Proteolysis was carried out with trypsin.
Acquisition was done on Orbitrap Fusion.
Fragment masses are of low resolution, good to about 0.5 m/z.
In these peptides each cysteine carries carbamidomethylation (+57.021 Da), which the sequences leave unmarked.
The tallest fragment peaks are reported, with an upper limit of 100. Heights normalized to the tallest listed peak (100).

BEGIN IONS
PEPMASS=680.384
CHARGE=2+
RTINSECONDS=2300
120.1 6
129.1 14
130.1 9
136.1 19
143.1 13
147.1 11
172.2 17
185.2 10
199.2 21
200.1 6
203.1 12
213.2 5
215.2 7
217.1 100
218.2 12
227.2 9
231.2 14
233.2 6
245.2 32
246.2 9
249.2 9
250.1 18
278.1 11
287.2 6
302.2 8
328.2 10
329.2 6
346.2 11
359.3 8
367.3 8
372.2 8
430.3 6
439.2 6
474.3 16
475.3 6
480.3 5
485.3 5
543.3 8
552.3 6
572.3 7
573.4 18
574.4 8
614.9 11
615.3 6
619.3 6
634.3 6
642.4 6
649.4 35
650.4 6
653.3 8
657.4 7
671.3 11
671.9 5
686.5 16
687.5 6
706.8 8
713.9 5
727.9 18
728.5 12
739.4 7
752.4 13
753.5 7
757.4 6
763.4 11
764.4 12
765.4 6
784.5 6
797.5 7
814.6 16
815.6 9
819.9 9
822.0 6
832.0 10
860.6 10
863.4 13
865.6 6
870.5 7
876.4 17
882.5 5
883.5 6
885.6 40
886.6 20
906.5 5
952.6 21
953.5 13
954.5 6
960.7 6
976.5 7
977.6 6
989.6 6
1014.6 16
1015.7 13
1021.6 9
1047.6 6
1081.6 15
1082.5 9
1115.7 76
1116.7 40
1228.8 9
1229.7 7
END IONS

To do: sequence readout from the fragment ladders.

The precursor is at m/z 680.384, its charge is 2+, and its neutral mass is 1358.753 Da.

The y ions, taken from the C-terminus, build up from water plus a proton (19.018):
y1 147.1: +128.1 = K/Q
y3 359.3: +212.2 = possibly D + P, or L/I + V
y4 474.3: +115.0 = D
y5 573.4: +99.1 = V
y6 686.5: +113.1 = L/I
y7 814.6: +128.1 = K/Q
y8 885.6: +71.0 = A
y9 1014.6: +129.0 = E
y10 1115.7: +101.1 = T
y11 1228.8: +113.1 = L/I
From the last y ion up to MH+: 131.0 = M

b series, reading in from the N-terminus, initial value a proton (1.007):
b2 245.2: +244.2 = possibly D + E, or F + P, or L/I + M, or M(+15.99) + P
b3 346.2: +101.0 = T
b4 475.3: +129.1 = E

Result: MLTEA(K/Q)LVD<gap 212.2>(K/Q), incomplete where a mass is shown. Mass does not tell L from I, so L stands for either.

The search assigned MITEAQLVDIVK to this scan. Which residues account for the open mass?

The gap of 212.2 is IV, calculated 212.152.
Its calculated mass is 1358.748 Da, and the precursor gives 1358.753.

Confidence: 0.99
Annotation: 129.1 -> y1-H2O | 147.1 -> y1 | 217.1 -> a2 | 227.2 -> b2-H2O | 245.2 -> b2 | 328.2 -> b3-H2O | 346.2 -> b3 | 359.3 -> y3 | 474.3 -> y4 | 475.3 -> b4 | 573.4 -> y5 | 574.4 -> y5 iso1 | 614.9 -> y11²⁺ | 657.4 -> b6-NH3 | 671.3 -> p-H2O²⁺ | 686.5 -> y6 | 687.5 -> y6 iso1 | 797.5 -> y7-NH3 | 814.6 -> y7 | 815.6 -> y7 iso1 | 885.6 -> y8 | 1014.6 -> y9 | 1015.7 -> y9 iso1 | 1115.7 -> y10 | 1116.7 -> y10 iso1 | 1228.8 -> y11 | 1229.7 -> y11 iso1